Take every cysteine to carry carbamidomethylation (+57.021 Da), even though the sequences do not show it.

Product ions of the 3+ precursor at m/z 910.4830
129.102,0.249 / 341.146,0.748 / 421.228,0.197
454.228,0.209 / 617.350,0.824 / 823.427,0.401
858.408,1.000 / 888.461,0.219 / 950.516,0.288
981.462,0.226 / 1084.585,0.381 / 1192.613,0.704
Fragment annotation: 421.228 y(3), 617.350 y(5), 950.516 y(8), 1192.613 y(12), 823.427 y(16) 2+, 1084.585 b(10), 129.102 y(1)-H2O, 341.146 int. PEN, 454.228 int. PENL
Candidate: IDVDKAEITVPENLGGGAAYVPVHHK
ID confidence: low
Observed mass: 2728.427 Da

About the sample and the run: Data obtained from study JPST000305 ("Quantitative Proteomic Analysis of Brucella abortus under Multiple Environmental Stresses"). This one is from Brucella abortus. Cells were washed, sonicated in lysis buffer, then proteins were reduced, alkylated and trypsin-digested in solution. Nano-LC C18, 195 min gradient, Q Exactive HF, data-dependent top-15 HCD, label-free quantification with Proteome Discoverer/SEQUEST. The sample: strain: 104-M; material: cells. The protein sample was treated with trypsin for digestion.